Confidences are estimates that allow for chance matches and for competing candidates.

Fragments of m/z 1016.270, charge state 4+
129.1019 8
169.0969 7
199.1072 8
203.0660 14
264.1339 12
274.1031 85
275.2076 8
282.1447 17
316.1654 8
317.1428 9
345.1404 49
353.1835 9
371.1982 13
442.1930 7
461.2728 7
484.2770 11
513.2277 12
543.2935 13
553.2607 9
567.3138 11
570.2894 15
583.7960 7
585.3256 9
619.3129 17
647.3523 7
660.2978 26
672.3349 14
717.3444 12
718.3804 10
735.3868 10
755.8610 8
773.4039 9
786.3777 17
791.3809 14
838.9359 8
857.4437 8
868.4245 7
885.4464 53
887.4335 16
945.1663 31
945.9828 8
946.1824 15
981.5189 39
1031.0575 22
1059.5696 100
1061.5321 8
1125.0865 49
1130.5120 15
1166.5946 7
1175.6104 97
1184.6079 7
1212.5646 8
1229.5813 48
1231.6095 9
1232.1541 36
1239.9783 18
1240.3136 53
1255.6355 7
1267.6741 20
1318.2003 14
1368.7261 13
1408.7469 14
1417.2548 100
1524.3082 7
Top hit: SDAAPAFGGIENVPTTAITMGVATIMGAREVALMAWGEKK, 99%
Cleavages seen: 24 of 39
Neutral mass: 4061.051 Da
Order not shown by the fragments: S1-D2, G8-I10, E11-N12, A23-I25, G27-M34, G37-E38
Peak identities:
129.10	y1-H2O+
169.10	internal-AP
199.11	internal-PT
203.07	b2+
274.10	b3+
275.21	y2+
316.17	internal-PAF
345.14	b4+
442.19	b5+
461.27	y4+
484.28	internal-PTTAI
513.23	b6+
543.29	internal-PAFGGI
585.33	internal-PTTAIT
647.35	y5+
660.30	b7+
718.38	y6+
773.40	y14++
838.94	y15++
887.43	b10+
945.17	y27+++
981.52	y18++
1031.06	y19++
1059.57	y20++
1125.09	y21++
1130.51	b12+
1166.59	y22-H2O++
1175.61	y22++
1212.56	b13-NH3+
1229.58	b13+
1232.15	y23++
1239.98	y36+++
1240.31	y36+++ 13C
1267.67	y24++
1318.20	y25++
1368.73	y26++
1408.75	y27-NH3++
1417.25	y27++

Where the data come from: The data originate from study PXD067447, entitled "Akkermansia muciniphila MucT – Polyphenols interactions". Organism: Akkermansia muciniphila ATCC BAA-835. Conditions of this sample: strain: MucT (ATCC BAA-835); material: cells; medium: basal medium; treatment: vehicle control; time: 12 h. Enzyme: trypsin. Setup: Orbitrap Exploris 480, HCD.